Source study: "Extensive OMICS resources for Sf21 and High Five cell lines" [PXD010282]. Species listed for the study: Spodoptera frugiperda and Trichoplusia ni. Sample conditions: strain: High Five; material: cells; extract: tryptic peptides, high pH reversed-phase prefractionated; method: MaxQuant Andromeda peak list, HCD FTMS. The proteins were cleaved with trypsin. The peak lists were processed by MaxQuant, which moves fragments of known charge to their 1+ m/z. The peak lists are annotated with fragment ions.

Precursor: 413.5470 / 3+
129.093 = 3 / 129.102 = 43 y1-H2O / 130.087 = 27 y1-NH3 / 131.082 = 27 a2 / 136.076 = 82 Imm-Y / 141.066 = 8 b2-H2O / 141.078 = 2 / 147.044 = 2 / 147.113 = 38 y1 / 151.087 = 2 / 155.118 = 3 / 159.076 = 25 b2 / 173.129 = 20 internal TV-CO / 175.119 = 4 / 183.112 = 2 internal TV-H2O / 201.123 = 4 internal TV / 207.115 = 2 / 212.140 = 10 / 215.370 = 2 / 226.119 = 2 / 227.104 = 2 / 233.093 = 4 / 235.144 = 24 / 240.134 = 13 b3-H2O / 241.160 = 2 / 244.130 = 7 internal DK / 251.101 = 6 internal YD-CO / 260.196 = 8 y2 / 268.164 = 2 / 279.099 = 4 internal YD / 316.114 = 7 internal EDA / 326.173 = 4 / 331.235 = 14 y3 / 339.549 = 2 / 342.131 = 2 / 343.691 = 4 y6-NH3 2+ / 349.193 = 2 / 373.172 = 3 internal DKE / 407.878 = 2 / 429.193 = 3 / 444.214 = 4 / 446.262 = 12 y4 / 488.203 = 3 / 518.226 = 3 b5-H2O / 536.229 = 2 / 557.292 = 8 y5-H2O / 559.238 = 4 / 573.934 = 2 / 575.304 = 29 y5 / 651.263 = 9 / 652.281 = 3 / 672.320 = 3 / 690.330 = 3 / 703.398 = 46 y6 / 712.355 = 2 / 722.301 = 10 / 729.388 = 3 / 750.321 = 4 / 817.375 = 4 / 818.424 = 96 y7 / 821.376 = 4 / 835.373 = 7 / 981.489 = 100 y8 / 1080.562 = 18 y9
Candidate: GTVYDKEDALK (99%)
PTMs: none
Calculated mass: 1237.6190 Da
Backbone bonds with an ion: 9 of 10
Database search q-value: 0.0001
Protein: Dolichyl-diphosphooligosaccharide--protein glycosyltransferase subunit 2 (LOC113496346, A0A7E5VSK8)
Location: 130-140
Protein's organism: Trichoplusia ni
Precursor neutral mass: 1237.619 Da